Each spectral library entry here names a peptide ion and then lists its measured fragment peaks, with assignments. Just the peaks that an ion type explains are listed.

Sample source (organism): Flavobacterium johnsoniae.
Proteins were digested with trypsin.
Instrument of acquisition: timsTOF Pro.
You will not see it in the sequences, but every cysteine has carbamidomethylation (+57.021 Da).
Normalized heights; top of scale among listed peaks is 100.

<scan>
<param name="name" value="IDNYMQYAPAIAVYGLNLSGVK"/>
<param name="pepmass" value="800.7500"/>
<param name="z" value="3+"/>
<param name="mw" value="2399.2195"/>
<productMz>787.468 950.532 1049.597 730.438 999.425 765.328 617.354 982.390 928.393 770.446 1120.635 1167.517 343.161 748.303 285.155 240.133 1280.593 506.230 932.533 503.318</productMz>
<ab>100 89 39 31 30 15 15 15 13 13 12 12 9 9 8 8 7 6 6 5</ab>
<ion>"y8" "y9" "y10" "y7" "b8" "b6" "y6" "b8-NH3" "b7" "y8-NH3" "y11" "b10" "b3" "b6-NH3" "internal-GLN" "internal-APA" "b11" "b4" "y9-H2O" "y5"</ion>
</scan>
Reliability: 99%

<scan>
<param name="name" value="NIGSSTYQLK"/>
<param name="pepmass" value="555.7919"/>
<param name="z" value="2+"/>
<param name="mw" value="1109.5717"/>
<productMz>883.452 826.432 739.399 652.362 551.318 388.251 546.788 865.443 866.429 267.146 534.286 489.772 258.146 809.407</productMz>
<ab>100 21 20 10 6 4 3 3 3 2 2 2 2 1</ab>
<ion>"y8" "y7" "y6" "y5" "y4" "y3" "prec-H2O++" "y8-H2O" "y8-NH3" "b3-H2O" "y4-NH3" "y9-H2O++" "internal-IGS" "y7-NH3"</ion>
</scan>
Reliability: 99%

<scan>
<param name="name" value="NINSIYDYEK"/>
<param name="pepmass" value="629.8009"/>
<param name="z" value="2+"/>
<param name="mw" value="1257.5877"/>
<productMz>1031.466 717.307 917.423 1013.447 554.244 830.391 411.196 439.218 342.175 620.789 1126.534 571.205 699.298 258.145 228.133 200.138 479.212 408.137 325.152 899.418 315.168 429.207 364.183</productMz>
<ab>100 42 28 18 15 15 9 6 5 4 4 4 3 2 2 1 1 1 1 1 1 1 1</ab>
<ion>"y8" "y5" "y7" "y8-H2O" "y4" "y6" "b4-H2O" "y3" "b3" "prec-H2O++" "y9-H2O" "internal-YDYE" "y5-H2O" "y2-H2O" "b2" "a2" "internal-SIYD" "internal-DYE" "b3-NH3" "y7-H2O" "internal-INS" "b4" "internal-SIY"</ion>
</scan>
Reliability: 99%